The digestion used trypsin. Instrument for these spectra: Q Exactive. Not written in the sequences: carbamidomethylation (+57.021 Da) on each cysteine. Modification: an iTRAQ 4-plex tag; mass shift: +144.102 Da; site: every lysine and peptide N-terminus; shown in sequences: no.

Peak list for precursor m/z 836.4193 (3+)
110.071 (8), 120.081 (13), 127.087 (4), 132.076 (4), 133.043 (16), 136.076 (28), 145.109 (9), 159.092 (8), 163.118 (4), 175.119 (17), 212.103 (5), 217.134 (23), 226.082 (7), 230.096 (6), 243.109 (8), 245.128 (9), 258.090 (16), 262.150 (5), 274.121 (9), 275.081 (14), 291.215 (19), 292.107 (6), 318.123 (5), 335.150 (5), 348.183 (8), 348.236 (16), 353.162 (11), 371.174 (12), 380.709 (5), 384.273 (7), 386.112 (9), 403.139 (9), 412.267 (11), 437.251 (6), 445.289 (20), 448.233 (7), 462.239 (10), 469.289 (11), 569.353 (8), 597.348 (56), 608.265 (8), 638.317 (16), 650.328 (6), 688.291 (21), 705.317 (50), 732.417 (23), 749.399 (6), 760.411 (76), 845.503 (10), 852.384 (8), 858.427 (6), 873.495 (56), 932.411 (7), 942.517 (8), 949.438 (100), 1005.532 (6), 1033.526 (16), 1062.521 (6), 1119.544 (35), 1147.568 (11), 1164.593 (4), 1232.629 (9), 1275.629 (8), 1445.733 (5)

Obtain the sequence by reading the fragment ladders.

The neutral mass is 2506.236 Da for the 3+ precursor at m/z 836.4193.

y fragments, read from the C-terminus, starting with one water and one proton (19.018):
y1 175.119: +156.101 = R
y2 335.150: +160.031 = C(+57.02)
y3 448.233: +113.083 = L/I
y4 608.265: +160.032 = C(+57.02)
y5 705.317: +97.052 = P
y6 852.384: +147.067 = F
y7 949.438: +97.054 = P
y8 1062.521: +113.083 = L/I
y9 1119.544: +57.023 = G
y10 1232.629: +113.085 = L/I
Interval from the last y ion to the full peptide (MH+): 1274.61 = unidentified residues

b ions read from the N-terminal end; the starting point is a proton (1.007):
b ion 412.267: +411.260 = unidentified residues
b ion 469.289: +57.022 = G
b ion 597.348: +128.059 = Q
b ion 760.411: +163.063 = Y
b ion 873.495: +113.084 = L/I
b ion 1033.526: +160.031 = C(+57.02)
b ion 1147.568: +114.042 = N
b ion 1275.629: +128.061 = Q
b ion 1445.733: +170.104 = a mass that would fit A + V, or G + L/I

Reading, N- to C-terminus: [411.260]GQYLCNQLGLPFPCLCR (unresolved stretches are given as masses). Read L as L or I.

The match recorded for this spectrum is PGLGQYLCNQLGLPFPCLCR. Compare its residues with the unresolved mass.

[+144.1021]-PGL accounts for the 411.260 gap (calc. 411.260).
Its calculated mass is 2506.241 Da, and the precursor gives 2506.236.

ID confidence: 99%
Labelled peaks: immonium F at 120.081, immonium C(cam) at 133.043, immonium Y at 136.076, cleaved tag at 145.109, y1 at 175.119, PF-28 internal at 217.134, PC-28 internal at 230.096, NQ internal at 243.109, PF internal at 245.128, PC internal at 258.090, LC internal at 274.121, CN internal at 275.081, y2-17 at 318.123, y2 at 335.150, y5^2 at 353.162, PCL internal at 371.174, a3 at 384.273, CNQ internal at 403.139, b3 at 412.267, y3 at 448.233, b4 at 469.289, a5 at 569.353, b5 at 597.348, y4 at 608.265, y5-17 at 688.291, y5 at 705.317, a6 at 732.417, b6 at 760.411, a7 at 845.503, y6 at 852.384, b7 at 873.495, y7-17 at 932.411, y7 at 949.438, a8 at 1005.532, b8 at 1033.526, y8 at 1062.521, y9 at 1119.544, b9 at 1147.568, y10 at 1232.629, b10 at 1275.629, b12 at 1445.733